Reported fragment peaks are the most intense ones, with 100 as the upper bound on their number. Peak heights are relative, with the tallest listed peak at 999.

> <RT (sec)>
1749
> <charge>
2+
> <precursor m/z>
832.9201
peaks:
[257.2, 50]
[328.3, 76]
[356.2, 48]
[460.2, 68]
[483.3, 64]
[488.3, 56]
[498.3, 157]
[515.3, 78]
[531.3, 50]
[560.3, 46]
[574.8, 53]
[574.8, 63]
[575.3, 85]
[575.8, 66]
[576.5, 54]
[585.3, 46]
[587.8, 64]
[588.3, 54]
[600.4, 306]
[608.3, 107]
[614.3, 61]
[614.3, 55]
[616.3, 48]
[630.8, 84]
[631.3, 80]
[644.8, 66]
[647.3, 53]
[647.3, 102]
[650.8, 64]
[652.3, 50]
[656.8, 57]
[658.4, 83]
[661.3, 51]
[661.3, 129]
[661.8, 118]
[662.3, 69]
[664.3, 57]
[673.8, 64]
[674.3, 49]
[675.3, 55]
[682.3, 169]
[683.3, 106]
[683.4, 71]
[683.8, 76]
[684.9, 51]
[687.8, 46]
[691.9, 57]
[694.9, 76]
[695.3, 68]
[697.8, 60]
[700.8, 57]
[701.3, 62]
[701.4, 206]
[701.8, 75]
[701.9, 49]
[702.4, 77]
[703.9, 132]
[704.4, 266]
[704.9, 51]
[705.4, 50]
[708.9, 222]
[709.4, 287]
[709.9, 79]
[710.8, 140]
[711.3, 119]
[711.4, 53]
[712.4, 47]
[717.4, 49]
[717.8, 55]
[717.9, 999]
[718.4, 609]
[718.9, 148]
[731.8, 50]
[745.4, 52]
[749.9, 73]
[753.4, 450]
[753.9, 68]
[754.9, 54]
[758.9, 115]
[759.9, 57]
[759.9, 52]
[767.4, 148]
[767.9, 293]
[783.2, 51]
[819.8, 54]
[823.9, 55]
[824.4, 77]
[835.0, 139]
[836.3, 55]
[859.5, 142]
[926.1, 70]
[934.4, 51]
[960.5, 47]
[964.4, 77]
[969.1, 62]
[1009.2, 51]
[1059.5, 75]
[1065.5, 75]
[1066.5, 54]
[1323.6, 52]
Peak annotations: 964.4 [y(10)], 1065.5 [y(11) +T], 356.2 [b(3) +IKN], 600.4 [b(5) +MI], 701.4 [b(6) +T], 859.5 [b(8) +GT], 630.8 [b(12)++], 682.3 [b(13)++ +C], 717.9 [b(14)++ +A], 328.3 [a(3)], 767.4 [b(15)++ or y(15)-H2O++], 1066.5 [y(11) isotope]
Leading candidate: IKNMITGTSQADCAVL [very strong, 99%]
Formula: C69H121N19O24S2 | Precursor mass error: -1.0 ppm | Explained intensity: 23% | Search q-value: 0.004 | Measured neutral mass: 1663.826 Da

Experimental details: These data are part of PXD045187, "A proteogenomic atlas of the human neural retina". Sample organism: Homo sapiens. The sample: material: neural retina; clinical group: healthy (no visual impairment). The proteins were cleaved with chymotrypsin. Acquisition was done on timsTOF Pro 2. Fragment m/z values are accurate only to about 0.5.